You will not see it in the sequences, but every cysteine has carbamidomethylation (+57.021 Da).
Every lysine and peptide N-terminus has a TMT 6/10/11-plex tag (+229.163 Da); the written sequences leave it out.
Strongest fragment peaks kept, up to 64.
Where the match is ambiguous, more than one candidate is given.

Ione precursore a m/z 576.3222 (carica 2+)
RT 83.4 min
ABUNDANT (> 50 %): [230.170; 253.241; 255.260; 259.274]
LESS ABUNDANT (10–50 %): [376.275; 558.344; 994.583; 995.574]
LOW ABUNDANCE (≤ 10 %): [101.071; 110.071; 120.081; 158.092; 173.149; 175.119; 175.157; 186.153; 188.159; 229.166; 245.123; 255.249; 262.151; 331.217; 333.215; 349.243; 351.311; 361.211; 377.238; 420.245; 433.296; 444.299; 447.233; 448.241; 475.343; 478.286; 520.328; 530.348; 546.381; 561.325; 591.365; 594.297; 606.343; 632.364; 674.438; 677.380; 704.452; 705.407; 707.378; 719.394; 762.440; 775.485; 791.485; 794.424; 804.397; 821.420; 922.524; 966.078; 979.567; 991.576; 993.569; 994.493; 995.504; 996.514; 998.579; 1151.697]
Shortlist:
#1 TNLFGQSR (probable)
Mods: only the fixed ones; Molecular formula: C47[13C]4H83N14[15N]O15; Calculated mass: 1150.6298 Da; Mass error: +0.1 ppm; Cleavages seen: 7 of 7; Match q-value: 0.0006
Fragment ions: 175.119 y1 +R, 262.151 y2 +S, 447.233 y4 +GQ, 594.297 y5 +F, 707.378 y6 +L, 821.420 y7 +N, 331.217 b1 +T, 558.344 b3 +NL, 705.407 b4 +F, 762.440 b5 +G, 158.092 y1-NH3, 245.123 y2-NH3, 804.397 y7-NH3, 530.348 a3, 101.071 immonium Q, 120.081 immonium F, 230.170 whole tag

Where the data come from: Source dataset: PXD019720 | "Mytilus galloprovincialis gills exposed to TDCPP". Organism of origin: Mytilus galloprovincialis. The sample: run type: fraction series; material: gills; mixed conditions: control, solvent control (acetone) and TDCPP 10 µg/L at 7 and 28 days; extract: high pH reversed-phase peptide fraction; fraction: fraction 7. Protease: trypsin. Instrument for these spectra: LTQ Orbitrap Elite.